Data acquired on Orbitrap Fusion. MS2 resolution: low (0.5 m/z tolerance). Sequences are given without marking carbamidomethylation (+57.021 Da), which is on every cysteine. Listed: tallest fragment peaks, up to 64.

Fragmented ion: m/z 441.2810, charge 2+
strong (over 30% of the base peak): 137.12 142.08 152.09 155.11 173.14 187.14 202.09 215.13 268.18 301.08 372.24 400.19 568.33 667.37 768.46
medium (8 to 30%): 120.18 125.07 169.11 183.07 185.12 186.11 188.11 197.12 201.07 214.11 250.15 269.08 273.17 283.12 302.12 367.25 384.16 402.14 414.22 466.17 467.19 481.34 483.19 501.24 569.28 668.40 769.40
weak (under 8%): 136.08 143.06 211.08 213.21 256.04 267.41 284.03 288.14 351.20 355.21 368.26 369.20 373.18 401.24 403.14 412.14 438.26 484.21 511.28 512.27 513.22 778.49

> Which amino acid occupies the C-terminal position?
K, lysine.

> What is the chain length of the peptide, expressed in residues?
The peptide is 8 residues long.

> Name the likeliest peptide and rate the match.
LTVSNVLK(+8.01) (99%)

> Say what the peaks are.
y(1): 155.11
y(2): 268.18
y(3): 367.25
y(4): 481.34
y(5): 568.33
y(6): 667.37
y(7): 768.46
b(2): 215.13
b(4): 401.24
y(1)-H2O: 137.12
y(2)-H2O: 250.15
b(2)-H2O: 197.12
a(2): 187.14
y(3) iso1: 368.26
y(5) iso1: 569.28
y(6) iso1: 668.40
y(7) iso1: 769.40

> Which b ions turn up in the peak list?
b2 and b4.